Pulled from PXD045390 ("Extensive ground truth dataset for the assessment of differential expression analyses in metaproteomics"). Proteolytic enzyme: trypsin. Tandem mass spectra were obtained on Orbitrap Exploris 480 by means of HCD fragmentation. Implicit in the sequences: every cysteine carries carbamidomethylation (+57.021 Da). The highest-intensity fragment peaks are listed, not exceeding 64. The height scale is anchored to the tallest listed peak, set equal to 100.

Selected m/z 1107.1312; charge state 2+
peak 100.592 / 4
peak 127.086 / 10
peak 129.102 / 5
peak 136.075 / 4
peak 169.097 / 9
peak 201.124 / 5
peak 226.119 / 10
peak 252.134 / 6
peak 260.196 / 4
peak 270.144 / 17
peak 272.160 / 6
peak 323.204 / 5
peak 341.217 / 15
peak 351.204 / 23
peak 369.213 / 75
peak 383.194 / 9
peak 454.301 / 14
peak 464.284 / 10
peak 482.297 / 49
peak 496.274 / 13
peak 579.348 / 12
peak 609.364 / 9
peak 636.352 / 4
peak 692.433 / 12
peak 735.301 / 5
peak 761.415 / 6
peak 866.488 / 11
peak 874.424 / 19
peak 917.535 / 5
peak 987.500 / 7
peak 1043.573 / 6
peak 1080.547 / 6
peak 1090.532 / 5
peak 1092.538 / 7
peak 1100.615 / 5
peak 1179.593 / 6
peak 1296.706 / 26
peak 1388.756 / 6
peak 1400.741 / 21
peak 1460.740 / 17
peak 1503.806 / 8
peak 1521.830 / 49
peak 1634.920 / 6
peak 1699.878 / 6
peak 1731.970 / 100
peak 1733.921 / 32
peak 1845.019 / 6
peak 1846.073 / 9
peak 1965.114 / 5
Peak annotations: 874.424: y8, 987.500: y9, 1100.615: y10, 1296.706: y12, 1521.830: y14, 761.415: y14²⁺, 1634.920: y15, 1731.970: y16, 866.488: y16²⁺, 1845.019: y17, 169.097: b2, 270.144: b3, 369.213: b4, 482.297: b5, 579.348: b6, 692.433: b7, 917.535: b9, 1503.806: y14-H2O, 252.134: b3-H2O, 351.204: b4-H2O, 464.284: b5-H2O, 341.217: a4, 454.301: a5, 201.124: internal TV, 226.119: internal PQ, 272.160: internal ATV
Match: PATVIPLPQPVLLPVESSAER
How sure: 99%
Modifications: none
Calculated monoisotopic mass: 2212.2467 Da
Precursor mass error: +0.5 ppm
Cleavages seen: 10 of 20
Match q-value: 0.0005
Cleavage: one end was not made by the enzyme
Order not fixed by the main ion series: P1-A2, P8-Q9, P10-V11, P14-R21